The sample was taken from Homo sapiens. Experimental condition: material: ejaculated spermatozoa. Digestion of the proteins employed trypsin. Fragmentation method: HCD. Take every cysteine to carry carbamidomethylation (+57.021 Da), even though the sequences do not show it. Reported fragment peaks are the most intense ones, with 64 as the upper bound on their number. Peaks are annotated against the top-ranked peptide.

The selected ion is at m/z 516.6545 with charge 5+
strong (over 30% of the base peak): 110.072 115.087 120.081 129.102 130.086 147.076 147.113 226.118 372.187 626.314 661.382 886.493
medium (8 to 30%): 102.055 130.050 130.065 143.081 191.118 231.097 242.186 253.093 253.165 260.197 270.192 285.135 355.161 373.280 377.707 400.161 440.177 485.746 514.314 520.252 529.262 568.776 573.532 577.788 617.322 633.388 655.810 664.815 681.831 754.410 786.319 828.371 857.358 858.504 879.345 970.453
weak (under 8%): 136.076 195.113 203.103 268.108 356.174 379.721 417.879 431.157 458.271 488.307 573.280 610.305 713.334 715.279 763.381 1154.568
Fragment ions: 102.06 Imm-E; 110.07 Imm-H; 115.09 a(2); 120.08 Imm-F; 129.10 y(1)-H2O; 130.09 y(1)-NH3; 143.08 b(2); 147.11 y(1); 195.11 internal PP; 203.10 internal TE-CO; 231.10 internal TE; 242.19 y(2)-H2O; 253.09 internal HD; 260.20 y(2); 285.14 internal FH; 356.17 internal AFH; 373.28 y(3); 377.71 y(6)^2; 400.16 internal FHD; 417.88 y(11)^3; 431.16 internal DWE; 485.75 y(8)^2; 488.31 y(4); 520.25 y(9)-H2O^2; 529.26 y(9)^2; 577.79 y(10)^2; 626.31 y(11)^2; 655.81 b(11)-H2O^2; 664.82 b(11)^2; 681.83 y(12)-H2O^2; 754.41 y(6); 857.36 b(7); 1154.57 y(10)
Match: AAFHDWELKTEPPSTN[Deamidated]HEDILK
Estimated confidence: firm
Modified residues: deamidation on N16
Calculated monoisotopic mass: 2578.2340 Da
Error: +0.8 ppm
Intensity explained: 56%
Bond coverage: 11 of 21